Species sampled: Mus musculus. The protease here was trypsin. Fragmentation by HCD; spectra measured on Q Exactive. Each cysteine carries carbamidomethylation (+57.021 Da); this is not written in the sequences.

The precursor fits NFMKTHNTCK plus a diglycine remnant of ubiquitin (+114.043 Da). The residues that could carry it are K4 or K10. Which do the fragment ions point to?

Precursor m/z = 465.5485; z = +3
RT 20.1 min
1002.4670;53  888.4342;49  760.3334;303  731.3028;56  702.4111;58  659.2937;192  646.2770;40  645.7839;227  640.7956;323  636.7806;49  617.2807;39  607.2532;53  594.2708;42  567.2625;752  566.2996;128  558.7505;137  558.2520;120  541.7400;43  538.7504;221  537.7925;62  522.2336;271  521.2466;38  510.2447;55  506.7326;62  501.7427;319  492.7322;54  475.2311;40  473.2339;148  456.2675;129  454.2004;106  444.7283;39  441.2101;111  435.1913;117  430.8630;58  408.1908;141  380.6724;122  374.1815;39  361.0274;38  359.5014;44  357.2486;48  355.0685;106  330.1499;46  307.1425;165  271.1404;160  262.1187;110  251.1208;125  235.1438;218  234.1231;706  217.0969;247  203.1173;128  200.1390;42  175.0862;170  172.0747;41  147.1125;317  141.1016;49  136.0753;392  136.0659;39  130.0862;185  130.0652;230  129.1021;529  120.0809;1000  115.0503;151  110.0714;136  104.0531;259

ion(s): y1 at 147.1125, y5 at 659.2937 and y6 at 760.3334 | fits: K4 | does not fit: K10. The location is K4: NFMK[+114.0429]THNTCK.

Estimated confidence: 99%
Labelled peaks: imm M = 104.0531, imm H = 110.0714, imm F = 120.0809, y1-H2O = 129.1021, y1-NH3 = 130.0862, y1 = 147.1125, a2 = 234.1231, b2 = 262.1187, y2 = 307.1425, y5++ = 330.1499, y6++ = 380.6724, y3 = 408.1908, internal THNT = 454.2004, internal MK[+114.0429]T = 475.2311, y7-H2O++ = 492.7322, y7++ = 501.7427, y4 = 522.2336, y8-H2O++ = 558.2520, y8-NH3++ = 558.7505, y8++ = 567.2625, b4-H2O = 617.2807, y9++ = 640.7956, y5 = 659.2937, y6 = 760.3334, y7 = 1002.4670